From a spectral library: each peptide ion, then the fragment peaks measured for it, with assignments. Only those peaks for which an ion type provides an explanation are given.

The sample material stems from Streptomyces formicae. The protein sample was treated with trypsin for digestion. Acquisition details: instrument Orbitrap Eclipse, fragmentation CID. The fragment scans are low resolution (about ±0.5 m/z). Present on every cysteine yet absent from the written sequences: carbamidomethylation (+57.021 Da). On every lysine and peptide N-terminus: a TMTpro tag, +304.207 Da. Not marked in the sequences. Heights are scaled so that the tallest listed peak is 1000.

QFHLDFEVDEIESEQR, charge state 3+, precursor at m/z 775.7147
359.20/235 "b3++"
415.81/153 "b4++"
433.26/134 "b1"
473.21/766 "b5++"
519.28/233 "y4"
546.78/225 "b6++"
580.29/187 "b2"
611.30/1000 "b7++"
648.23/371 "y5"
649.31/150 "y5 isotope"
660.81/305 "b8++"
717.43/219 "b3"
718.37/546 "b9++"
761.29/243 "y6"
762.18/86 "y6 isotope"
783.37/243 "b10++"
839.39/173 "b11++"
890.42/285 "y7"
891.32/88 "y7 isotope"
904.43/309 "b12++"
1005.49/579 "y8"
1006.39/447 "y8 isotope"
1086.50/115 "y9-H2O"
1104.55/412 "y9"
1233.50/172 "y10"
1380.60/159 "y11"
1381.60/156 "y11 isotope"
1495.60/110 "y12"
ID confidence: confident